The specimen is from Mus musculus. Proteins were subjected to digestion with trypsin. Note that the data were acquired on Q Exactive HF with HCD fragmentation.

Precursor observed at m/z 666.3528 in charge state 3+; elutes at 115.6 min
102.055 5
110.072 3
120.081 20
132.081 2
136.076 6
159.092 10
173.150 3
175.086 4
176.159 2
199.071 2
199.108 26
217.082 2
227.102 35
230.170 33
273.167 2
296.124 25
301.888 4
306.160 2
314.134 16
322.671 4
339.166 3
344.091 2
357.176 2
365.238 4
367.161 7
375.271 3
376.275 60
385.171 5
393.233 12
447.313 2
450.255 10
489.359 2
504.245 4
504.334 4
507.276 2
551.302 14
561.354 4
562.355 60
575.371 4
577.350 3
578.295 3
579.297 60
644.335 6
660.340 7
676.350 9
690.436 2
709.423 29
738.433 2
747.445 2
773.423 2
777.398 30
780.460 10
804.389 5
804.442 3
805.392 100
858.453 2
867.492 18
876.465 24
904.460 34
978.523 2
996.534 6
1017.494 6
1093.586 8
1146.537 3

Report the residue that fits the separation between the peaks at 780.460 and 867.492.
The observed gap, 87.032, agrees with the residue mass of serine (S), 87.032.

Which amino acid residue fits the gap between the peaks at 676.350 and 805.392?
Here the gap is 129.042, a match for glutamate (E) with its residue mass of 129.043.

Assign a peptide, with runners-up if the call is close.
(+229.16)-YGEPEVPESAFWK(+229.16)
Estimated probability: 99%
Other contenders: none

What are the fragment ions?
102.06 is Imm-E; 120.08 is Imm-F; 136.08 is Imm-Y; 159.09 is Imm-W; 199.07 is internal ES-H2O; 199.11 is internal EP-CO; 217.08 is internal ES; 227.10 is internal EP; 230.17 is cleaved tag; 273.17 is y2-NH3²⁺; 296.12 is internal PES-H2O; 314.13 is internal PES; 365.24 is a1; 376.28 is y1; 385.17 is internal PESA; 393.23 is b1; 450.26 is b2; 551.30 is a3; 562.36 is y2; 579.30 is b3; 676.35 is b4; 709.42 is y3; 777.40 is a5; 780.46 is y4; 805.39 is b5; 867.49 is y5; 876.47 is a6; 904.46 is b6; 978.52 is y6-H2O; 996.53 is y6; 1093.59 is y7

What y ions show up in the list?
y1, y2, y3, y4, y5, y6 and y7.

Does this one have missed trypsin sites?
No, none.